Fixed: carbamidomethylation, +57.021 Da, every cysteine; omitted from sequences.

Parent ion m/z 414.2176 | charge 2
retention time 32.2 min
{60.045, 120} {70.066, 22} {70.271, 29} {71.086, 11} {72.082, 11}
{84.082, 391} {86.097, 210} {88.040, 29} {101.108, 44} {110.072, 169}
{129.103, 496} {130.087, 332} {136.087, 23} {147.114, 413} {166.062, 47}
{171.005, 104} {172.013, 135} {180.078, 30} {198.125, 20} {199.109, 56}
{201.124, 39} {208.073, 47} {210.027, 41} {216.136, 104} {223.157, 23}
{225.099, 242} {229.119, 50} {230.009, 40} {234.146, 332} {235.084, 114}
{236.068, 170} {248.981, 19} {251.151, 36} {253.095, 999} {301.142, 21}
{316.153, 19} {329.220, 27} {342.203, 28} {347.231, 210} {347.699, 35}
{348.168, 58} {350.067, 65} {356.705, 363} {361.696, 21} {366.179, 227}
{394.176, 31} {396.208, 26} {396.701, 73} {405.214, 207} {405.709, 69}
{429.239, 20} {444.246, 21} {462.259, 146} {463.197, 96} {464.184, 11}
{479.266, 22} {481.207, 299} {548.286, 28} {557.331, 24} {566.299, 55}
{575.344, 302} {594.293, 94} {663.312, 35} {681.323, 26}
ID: DHIDLSK (confidence 0.99)
Backbone bonds with an ion: 6 of 6
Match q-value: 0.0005
Precursor neutral mass: 826.421 Da
Residues whose order the peaks leave open: none
Ion assignments: 60.045 is imm(S), 84.082 is imm(K-NH3), 86.097 is imm(L/I), 88.040 is a(1), 101.108 is imm(K), 110.072 is imm(H), 129.103 is y(1)-H2O, 130.087 is y(1)-NH3, 147.114 is y(1), 201.124 is LS internal, 216.136 is y(2)-H2O, 223.157 is HI-CO internal, 225.099 is a(2), 229.119 is ID internal, 234.146 is y(2), 235.084 is b(2)-H2O, 251.151 is HI internal, 253.095 is b(2), 316.153 is DLS internal, 329.220 is y(3)-H2O, 342.203 is IDL internal, 347.231 is y(3), 347.699 is y(6)-H2O^2, 348.168 is b(3)-H2O, 356.705 is y(6)^2, 366.179 is b(3), 405.214 is parent-H2O^2, 405.709 is parent-NH3^2, 429.239 is IDLS internal, 444.246 is y(4)-H2O, 462.259 is y(4), 463.197 is b(4)-H2O, 479.266 is HIDL internal, 481.207 is b(4), 557.331 is y(5)-H2O, 566.299 is a(5), 575.344 is y(5), 594.293 is b(5), 663.312 is b(6)-H2O, 681.323 is b(6)

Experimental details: The sample was digested using trypsin. Measurements were performed with Q Exactive as the instrument.